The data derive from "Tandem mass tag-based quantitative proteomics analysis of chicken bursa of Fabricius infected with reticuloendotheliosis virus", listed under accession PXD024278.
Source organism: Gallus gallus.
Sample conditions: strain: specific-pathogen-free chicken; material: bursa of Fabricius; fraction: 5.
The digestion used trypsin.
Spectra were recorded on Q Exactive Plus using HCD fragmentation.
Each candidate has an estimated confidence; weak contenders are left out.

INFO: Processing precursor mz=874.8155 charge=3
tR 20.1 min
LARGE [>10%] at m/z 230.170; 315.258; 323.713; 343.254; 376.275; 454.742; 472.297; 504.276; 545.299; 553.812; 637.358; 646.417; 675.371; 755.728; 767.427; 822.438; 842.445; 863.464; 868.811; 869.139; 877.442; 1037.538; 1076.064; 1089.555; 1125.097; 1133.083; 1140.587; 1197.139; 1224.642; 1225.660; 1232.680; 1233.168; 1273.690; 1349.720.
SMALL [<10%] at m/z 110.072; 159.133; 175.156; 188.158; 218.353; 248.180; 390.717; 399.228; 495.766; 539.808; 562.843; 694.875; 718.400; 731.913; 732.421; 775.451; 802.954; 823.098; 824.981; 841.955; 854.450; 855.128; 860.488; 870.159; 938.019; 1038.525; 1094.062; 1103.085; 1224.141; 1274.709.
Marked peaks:
869.139: precursor-17^3+
230.170: cleaved tag
675.371: b7^2+
637.358: y9^2+
376.275: y1
343.254: b1
323.713: y3^2+
868.811: precursor-18^3+
1273.690: y9
472.297: b2
1037.538: b14-17^2+
767.427: b9^2+
1140.587: y15^2+
646.417: y3
545.299: y7^2+
1076.064: y14^2+
877.442: b5
1349.720: b7
315.258: a1
802.954: b10^2+
938.019: y12^2+
732.421: b8^2+ M+1
731.913: b8^2+
694.875: y10^2+
775.451: y4
Match: [TMT6plex]-IEFEEK[TMT6plex]DIAANEENRK[TMT6plex], 0.99
Theoretical neutral mass: 2621.4269 Da | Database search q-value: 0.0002 | Order not shown by the fragments: F3-E4, N11-E12, N14-R15